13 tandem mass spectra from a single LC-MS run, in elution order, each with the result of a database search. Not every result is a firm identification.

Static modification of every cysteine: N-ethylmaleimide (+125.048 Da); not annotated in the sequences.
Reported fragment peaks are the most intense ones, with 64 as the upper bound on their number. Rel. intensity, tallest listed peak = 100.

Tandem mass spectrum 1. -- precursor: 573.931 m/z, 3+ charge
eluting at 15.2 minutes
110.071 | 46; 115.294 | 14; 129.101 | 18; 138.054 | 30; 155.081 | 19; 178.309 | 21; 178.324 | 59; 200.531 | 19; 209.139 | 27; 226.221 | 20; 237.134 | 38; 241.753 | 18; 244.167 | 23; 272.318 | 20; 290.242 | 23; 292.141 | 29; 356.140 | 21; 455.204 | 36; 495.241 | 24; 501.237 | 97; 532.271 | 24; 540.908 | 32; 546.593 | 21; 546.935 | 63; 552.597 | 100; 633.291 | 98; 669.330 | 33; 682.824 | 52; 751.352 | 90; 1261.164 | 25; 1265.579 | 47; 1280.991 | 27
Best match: AM[Oxidation]HVFSTSSSHSNSPK
ID confidence: 90%
Elemental formula: C71H110N22O26S
Matched intensity: 60%
Interpreted peaks: 244.17 y2; 532.27 y5; 669.33 y6; 1265.58 y12; 633.29 y12 2+; 682.82 y13 2+; 751.35 y14 2+; 501.24 y14 3+; 356.14 b3; 455.20 b4; 129.10 y1-H2O; 155.08 b2-CH4SO; 292.14 b3-CH4SO; 552.60 parent-CH4SO 3+; 110.07 Imm-H

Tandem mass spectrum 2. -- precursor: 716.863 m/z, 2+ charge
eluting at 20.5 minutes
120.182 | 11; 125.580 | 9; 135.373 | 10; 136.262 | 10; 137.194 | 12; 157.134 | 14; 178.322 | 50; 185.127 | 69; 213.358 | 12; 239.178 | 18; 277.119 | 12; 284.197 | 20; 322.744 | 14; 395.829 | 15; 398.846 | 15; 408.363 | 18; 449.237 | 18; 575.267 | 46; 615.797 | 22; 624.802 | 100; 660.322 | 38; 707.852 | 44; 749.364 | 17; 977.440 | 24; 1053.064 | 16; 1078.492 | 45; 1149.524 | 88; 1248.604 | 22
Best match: IAVATNNHYSNTK
ID confidence: 99%
Elemental formula: C61H97N19O21
Matched intensity: 72%
Interpreted peaks: 449.24 y4; 749.36 y6; 977.44 y8; 1078.49 y9; 1149.52 y10; 575.27 y10 2+; 1248.60 y11; 624.80 y11 2+; 660.32 y12 2+; 185.13 b2; 284.20 b3; 615.80 y11-H2O 2+; 157.13 a2; 707.85 parent-H2O 2+

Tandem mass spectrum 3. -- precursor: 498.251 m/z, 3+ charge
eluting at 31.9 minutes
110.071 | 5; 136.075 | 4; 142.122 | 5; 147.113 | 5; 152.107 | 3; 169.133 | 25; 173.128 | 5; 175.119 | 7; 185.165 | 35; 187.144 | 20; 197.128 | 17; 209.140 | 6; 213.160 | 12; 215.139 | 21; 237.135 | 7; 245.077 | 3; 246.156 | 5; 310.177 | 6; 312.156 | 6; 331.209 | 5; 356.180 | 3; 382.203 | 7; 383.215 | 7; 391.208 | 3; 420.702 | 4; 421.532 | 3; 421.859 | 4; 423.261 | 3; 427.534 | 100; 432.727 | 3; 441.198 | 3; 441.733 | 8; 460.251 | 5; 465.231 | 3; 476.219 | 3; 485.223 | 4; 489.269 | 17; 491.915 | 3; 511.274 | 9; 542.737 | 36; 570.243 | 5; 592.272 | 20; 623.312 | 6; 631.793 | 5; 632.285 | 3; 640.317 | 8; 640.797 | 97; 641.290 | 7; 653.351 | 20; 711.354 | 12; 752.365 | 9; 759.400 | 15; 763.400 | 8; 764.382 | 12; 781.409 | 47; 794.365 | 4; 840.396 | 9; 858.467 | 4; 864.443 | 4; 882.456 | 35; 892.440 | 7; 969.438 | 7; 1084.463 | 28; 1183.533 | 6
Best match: VLPVDEEAEQHAR
ID confidence: 99%
Elemental formula: C63H101N19O23
Matched intensity: 65%
Interpreted peaks: 175.12 y1; 246.16 y2; 383.22 y3; 511.27 y4; 640.32 y5; 711.35 y6; 356.18 y6 2+; 840.40 y7; 420.70 y7 2+; 969.44 y8; 485.22 y8 2+; 1084.46 y9; 542.74 y9 2+; 1183.53 y10; 592.27 y10 2+; 640.80 y11 2+; 427.53 y11 3+; 465.23 y12 3+; 213.16 b2; 653.35 b6; 476.22 y8-H2O 2+; 631.79 y11-H2O 2+; 632.29 y11-NH3 2+; 764.38 b7-H2O; 185.17 a2; 169.13 internal-PV-CO; 197.13 internal-PV; 245.08 internal-DE; 312.16 internal-PVD; 441.20 internal-PVDE; 570.24 internal-PVDEE; 110.07 Imm-H

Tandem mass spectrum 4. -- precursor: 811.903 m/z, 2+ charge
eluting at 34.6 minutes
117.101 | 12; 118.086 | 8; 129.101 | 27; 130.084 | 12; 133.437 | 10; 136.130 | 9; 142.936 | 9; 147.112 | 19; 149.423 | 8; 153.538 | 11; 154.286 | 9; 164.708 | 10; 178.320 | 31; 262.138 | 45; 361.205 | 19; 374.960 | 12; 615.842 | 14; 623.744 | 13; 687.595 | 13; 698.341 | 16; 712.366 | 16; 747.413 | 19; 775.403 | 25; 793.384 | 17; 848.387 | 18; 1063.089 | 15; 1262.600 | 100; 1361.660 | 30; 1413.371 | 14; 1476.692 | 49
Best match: VQDYLRPTSSDVDK
ID confidence: 90%
Elemental formula: C69H111N19O26
Matched intensity: 62%
Interpreted peaks: 147.11 y1; 262.14 y2; 361.21 y3; 848.39 y8; 698.34 y12 2+; 775.40 b6; 1262.60 b11; 1361.66 b12; 1476.69 b13; 129.10 y1-H2O; 130.08 y1-NH3; 747.41 a6

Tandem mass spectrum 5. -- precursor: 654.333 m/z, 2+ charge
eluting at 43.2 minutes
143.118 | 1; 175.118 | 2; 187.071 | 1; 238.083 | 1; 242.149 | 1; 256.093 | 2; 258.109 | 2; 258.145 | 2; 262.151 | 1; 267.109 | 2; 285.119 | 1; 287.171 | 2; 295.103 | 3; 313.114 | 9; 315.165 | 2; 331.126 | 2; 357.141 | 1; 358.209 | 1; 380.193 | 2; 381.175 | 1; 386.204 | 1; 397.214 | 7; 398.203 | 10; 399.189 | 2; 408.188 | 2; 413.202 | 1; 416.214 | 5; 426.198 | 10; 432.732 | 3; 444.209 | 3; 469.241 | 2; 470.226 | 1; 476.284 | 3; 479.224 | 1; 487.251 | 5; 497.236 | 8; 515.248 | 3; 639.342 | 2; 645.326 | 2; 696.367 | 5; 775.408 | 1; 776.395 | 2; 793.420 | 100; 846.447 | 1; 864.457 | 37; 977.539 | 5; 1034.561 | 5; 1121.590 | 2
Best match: EGSGLAPGYTISR
ID confidence: 99%
Elemental formula: C56H90N16O20
Matched intensity: 86%
Interpreted peaks: 175.12 y1; 262.15 y2; 476.28 y4; 639.34 y5; 696.37 y6; 793.42 y7; 397.21 y7 2+; 864.46 y8; 432.73 y8 2+; 977.54 y9; 1034.56 y10; 1121.59 y11; 187.07 b2; 331.13 b4; 444.21 b5; 515.25 b6; 358.21 y3-NH3; 775.41 y7-H2O; 776.40 y7-NH3; 846.45 y8-H2O; 256.09 b3-H2O; 313.11 b4-H2O; 426.20 b5-H2O; 497.24 b6-H2O; 416.21 a5; 487.25 a6; 645.33 parent-H2O 2+; 242.15 internal-GLA; 258.15 internal-SGL; 315.17 internal-GSGL

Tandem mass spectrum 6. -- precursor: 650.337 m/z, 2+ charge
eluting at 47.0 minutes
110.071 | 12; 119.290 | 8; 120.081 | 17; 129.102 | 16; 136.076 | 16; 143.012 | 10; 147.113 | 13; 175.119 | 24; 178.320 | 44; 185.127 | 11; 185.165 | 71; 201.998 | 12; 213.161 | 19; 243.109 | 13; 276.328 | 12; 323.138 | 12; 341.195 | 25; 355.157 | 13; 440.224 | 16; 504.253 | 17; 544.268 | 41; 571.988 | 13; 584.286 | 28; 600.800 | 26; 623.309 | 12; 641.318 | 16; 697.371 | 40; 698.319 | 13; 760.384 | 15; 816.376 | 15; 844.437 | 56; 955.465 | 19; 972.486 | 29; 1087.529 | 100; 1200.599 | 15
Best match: VLDQFLNEHGK
ID confidence: 99%
Elemental formula: C58H90N16O18
Matched intensity: 64%
Interpreted peaks: 147.11 y1; 341.20 y3; 584.29 y5; 697.37 y6; 844.44 y7; 972.49 y8; 1087.53 y9; 544.27 y9 2+; 1200.60 y10; 600.80 y10 2+; 213.16 b2; 129.10 y1-H2O; 955.47 y8-NH3; 185.17 a2; 110.07 Imm-H; 120.08 Imm-F

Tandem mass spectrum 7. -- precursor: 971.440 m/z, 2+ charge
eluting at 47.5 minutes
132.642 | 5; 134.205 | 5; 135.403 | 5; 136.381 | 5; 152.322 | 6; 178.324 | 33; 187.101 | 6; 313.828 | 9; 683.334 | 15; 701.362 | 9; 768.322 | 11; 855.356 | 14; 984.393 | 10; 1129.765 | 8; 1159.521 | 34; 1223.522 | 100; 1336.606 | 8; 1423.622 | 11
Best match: ASTSTASLPAAESPDDM[Oxidation]FK
ID confidence: 90%
Elemental formula: C81H128N20O33S
Matched intensity: 61%
Interpreted peaks: 768.32 y6; 855.36 y7; 984.39 y8; 1223.52 y11; 1336.61 y12; 1159.52 y11-CH4SO

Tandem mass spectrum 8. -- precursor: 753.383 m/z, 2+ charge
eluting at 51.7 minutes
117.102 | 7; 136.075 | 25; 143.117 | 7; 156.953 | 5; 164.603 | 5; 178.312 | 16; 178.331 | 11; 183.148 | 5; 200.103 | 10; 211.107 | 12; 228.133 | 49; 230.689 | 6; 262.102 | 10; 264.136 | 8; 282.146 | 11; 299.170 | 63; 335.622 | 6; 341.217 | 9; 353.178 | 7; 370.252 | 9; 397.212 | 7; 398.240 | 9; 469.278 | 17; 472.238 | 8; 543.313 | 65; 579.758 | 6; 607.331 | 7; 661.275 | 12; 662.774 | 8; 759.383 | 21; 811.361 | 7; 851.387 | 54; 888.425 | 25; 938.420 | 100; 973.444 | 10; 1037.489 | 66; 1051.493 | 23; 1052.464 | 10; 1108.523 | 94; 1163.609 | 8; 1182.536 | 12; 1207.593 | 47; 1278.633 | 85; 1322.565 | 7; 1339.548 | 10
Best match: VQAVAVSPESFESR
ID confidence: 90%
Elemental formula: C65H104N18O23
Matched intensity: 63%
Interpreted peaks: 851.39 y7; 938.42 y8; 1037.49 y9; 1108.52 y10; 1207.59 y11; 1278.63 y12; 228.13 b2; 299.17 b3; 398.24 b4; 469.28 b5; 211.11 b2-NH3; 282.15 b3-NH3; 200.10 internal-QA; 341.22 internal-AVAV

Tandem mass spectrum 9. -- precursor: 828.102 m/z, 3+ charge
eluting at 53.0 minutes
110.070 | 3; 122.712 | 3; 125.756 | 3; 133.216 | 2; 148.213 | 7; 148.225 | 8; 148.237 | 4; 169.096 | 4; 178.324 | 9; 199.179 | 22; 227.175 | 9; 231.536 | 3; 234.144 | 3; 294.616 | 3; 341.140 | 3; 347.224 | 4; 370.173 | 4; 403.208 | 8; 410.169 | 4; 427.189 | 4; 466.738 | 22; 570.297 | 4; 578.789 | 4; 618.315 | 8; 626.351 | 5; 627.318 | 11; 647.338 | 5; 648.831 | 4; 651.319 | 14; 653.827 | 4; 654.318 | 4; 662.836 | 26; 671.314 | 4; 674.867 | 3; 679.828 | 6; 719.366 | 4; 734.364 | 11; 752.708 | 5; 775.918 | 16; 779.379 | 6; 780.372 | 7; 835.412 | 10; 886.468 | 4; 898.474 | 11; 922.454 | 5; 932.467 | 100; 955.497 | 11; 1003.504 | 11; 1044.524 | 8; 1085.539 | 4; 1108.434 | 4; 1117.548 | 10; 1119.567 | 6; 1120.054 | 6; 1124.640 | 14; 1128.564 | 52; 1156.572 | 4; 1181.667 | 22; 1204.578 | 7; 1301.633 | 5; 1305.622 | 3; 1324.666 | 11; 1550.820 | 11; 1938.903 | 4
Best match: LLPAPHPSPTLGPSNAPTSGGADLSK
ID confidence: 99%
Elemental formula: C109H176N30O36
Matched intensity: 66%
Interpreted peaks: 234.14 y2; 347.22 y3; 647.34 y7; 734.36 y8; 835.41 y9; 932.47 y10; 466.74 y10 2+; 1003.50 y11; 1117.55 y12; 1204.58 y13; 1301.63 y14; 651.32 y14 2+; 679.83 y15 2+; 1044.52 y22 2+; 1128.56 y24 2+; 752.71 y24 3+; 227.18 b2; 1124.64 b11; 1181.67 b12; 1550.82 b16; 775.92 b16 2+; 671.31 y15-NH3 2+; 1119.57 y24-H2O 2+; 1120.05 y24-NH3 2+; 199.18 a2; 169.10 internal-PA; 370.17 internal-PSNA; 403.21 internal-PAPH; 110.07 Imm-H

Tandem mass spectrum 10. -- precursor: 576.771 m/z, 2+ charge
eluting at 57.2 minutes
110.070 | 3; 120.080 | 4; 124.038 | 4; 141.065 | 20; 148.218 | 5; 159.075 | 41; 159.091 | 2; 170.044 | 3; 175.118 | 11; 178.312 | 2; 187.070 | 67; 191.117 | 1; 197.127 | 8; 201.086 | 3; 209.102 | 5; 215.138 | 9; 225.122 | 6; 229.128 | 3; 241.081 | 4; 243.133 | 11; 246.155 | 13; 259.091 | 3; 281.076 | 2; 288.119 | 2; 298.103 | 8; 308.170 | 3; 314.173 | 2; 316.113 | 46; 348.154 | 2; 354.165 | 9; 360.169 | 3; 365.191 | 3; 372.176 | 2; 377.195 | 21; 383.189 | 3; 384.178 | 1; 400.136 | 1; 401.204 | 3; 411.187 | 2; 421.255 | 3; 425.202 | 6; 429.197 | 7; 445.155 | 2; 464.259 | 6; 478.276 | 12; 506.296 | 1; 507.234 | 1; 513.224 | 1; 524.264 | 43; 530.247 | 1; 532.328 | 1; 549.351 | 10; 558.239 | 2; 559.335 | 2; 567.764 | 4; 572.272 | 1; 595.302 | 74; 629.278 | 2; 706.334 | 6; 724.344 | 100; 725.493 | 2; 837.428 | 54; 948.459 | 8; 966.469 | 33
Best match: GEELEAFMAR
ID confidence: 99%
Elemental formula: C49H77N13O17S
Matched intensity: 85%
Interpreted peaks: 175.12 y1; 246.16 y2; 377.20 y3; 524.26 y4; 595.30 y5; 724.34 y6; 837.43 y7; 966.47 y8; 187.07 b2; 316.11 b3; 429.20 b4; 558.24 b5; 629.28 b6; 229.13 y2-NH3; 360.17 y3-NH3; 507.23 y4-NH3; 706.33 y6-H2O; 354.17 y6-NH3 2+; 948.46 y8-H2O; 298.10 b3-H2O; 411.19 b4-H2O; 159.08 a2; 288.12 a3; 401.20 a4; 530.25 a5; 567.76 parent-H2O 2+; 201.09 internal-EA; 215.14 internal-EL-CO; 225.12 internal-EL-H2O; 241.08 internal-EE-H2O; 243.13 internal-EL; 259.09 internal-EE; 314.17 internal-LEA; 348.15 internal-EAF; 372.18 internal-EEL; 120.08 Imm-F

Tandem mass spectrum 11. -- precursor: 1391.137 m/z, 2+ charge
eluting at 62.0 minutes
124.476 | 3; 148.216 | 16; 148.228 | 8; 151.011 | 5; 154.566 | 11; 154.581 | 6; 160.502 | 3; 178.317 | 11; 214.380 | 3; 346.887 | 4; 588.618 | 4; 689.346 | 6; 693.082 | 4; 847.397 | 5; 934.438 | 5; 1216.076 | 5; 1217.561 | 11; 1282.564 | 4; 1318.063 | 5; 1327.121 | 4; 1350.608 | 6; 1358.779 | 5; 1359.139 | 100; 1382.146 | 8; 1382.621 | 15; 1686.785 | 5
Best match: SSPMGELFRPDNM[Oxidation]VAAQSSAGNNWAK
ID confidence: 60%
Interpreted peaks: 689.35 y6; 847.40 y8; 934.44 y9; 1217.56 b11; 1282.56 b24 2+; 1318.06 b25 2+; 1359.14 parent-CH4SO 2+; 1382.15 parent-H2O 2+; 1382.62 parent-NH3 2+

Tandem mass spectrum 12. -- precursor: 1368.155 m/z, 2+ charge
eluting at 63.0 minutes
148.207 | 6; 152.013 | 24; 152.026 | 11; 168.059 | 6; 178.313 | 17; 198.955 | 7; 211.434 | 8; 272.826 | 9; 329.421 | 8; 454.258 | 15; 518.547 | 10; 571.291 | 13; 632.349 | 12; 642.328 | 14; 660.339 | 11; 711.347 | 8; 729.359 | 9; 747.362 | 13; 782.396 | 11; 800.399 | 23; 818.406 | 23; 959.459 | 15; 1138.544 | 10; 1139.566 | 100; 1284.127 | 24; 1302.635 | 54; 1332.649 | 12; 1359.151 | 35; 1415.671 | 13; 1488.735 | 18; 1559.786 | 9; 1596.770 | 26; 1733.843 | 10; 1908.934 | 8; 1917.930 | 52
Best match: APSFGSISAPSSSASVYPSGPAFEAHAR
ID confidence: 90%
Elemental formula: C121H179N33O40
Matched intensity: 77%
Interpreted peaks: 454.26 y4; 1139.57 y11; 1302.64 y12; 1488.74 y14; 1559.79 y15; 1733.84 y17; 1917.93 y19; 959.46 y19 2+; 1138.54 y23 2+; 1284.13 y26 2+; 1332.65 y27 2+; 660.34 b7; 747.36 b8; 818.41 b9; 1596.77 b17; 642.33 b7-H2O; 729.36 b8-H2O; 800.40 b9-H2O; 1415.67 b16-H2O; 632.35 a7; 1359.15 parent-H2O 2+

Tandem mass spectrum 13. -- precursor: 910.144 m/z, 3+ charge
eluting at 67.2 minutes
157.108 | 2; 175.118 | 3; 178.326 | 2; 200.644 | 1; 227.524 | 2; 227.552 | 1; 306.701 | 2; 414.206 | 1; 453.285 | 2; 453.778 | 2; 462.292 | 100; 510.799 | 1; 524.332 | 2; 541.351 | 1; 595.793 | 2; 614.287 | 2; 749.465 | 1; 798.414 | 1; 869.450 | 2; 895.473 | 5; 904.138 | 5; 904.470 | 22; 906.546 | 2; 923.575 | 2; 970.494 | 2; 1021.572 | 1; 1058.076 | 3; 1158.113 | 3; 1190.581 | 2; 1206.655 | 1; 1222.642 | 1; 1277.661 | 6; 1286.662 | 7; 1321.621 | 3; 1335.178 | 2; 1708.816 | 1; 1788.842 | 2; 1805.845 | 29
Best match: RQEAEALATYGMLAGQDPTIAPLRR
ID confidence: 99%
Elemental formula: C117H194N36O37S
Matched intensity: 93%
Interpreted peaks: 175.12 y1; 541.35 y4; 306.70 y5 2+; 923.58 y8; 462.29 y8 2+; 1058.08 y20 2+; 1158.11 y22 2+; 1222.64 y23 2+; 1286.66 y24 2+; 414.21 b3; 614.29 b5; 798.41 b7; 869.45 b8; 970.49 b9; 1190.58 b11; 595.79 b11 2+; 1321.62 b12; 1805.85 b17; 1277.66 b24 2+; 157.11 y1-H2O; 524.33 y4-NH3; 906.55 y8-NH3; 453.29 y8-H2O 2+; 453.78 y8-NH3 2+; 1021.57 y9-NH3; 510.80 y9-H2O 2+; 1206.66 y11-NH3; 1788.84 b17-NH3; 904.14 parent-H2O 3+; 904.47 parent-NH3 3+

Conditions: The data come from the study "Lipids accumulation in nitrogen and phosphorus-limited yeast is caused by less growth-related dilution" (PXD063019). Species in the dataset: Yarrowia lipolytica and Rhodotorula toruloides. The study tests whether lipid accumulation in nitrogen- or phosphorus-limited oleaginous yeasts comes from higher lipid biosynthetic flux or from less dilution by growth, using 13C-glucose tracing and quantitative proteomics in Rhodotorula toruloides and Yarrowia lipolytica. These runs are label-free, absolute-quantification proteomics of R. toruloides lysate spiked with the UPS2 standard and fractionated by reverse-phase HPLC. The sample: strain: IFO0880; material: cells; method: label-free data-dependent acquisition, Orbitrap Fusion Lumos. Protease used: trypsin. Ion dissociation was performed by HCD.